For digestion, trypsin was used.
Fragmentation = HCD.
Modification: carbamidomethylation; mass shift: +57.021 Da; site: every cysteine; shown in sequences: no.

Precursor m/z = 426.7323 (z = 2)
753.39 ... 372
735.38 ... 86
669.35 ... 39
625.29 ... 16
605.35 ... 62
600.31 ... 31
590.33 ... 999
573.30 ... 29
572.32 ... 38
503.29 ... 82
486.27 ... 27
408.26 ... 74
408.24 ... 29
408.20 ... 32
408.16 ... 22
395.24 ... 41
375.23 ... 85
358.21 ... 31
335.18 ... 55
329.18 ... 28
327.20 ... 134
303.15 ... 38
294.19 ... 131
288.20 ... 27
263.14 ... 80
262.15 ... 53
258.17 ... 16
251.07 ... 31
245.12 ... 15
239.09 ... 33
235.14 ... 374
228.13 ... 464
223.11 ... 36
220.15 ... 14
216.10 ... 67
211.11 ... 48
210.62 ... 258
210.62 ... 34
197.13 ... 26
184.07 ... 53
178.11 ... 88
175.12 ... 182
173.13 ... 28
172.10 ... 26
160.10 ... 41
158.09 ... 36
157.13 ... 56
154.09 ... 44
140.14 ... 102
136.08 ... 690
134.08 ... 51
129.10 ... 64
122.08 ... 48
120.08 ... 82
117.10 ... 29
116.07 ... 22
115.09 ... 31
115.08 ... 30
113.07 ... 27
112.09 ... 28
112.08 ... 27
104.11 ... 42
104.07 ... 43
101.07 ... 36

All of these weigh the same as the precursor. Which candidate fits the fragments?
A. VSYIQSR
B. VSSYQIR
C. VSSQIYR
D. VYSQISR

It is D, VYSQISR. Matched b and y ions stand at 4 for A, 3 for B, 2 for C and 7 for D.

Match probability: 0.99
Assigned peaks: 590.33 y5, 136.08 immonium Y, 235.14 a2, 753.39 y6, 175.12 y1, 735.38 y6-18, 375.23 y3, 503.29 y4, 263.14 b2, 216.10 internal SQ, 262.15 y2, 572.32 y5-18, 158.09 y1-17, 101.07 immonium Q, 358.21 y3-17, 573.30 b5-18, 329.18 internal SQI, 112.09 immonium R-17, 486.27 y4-17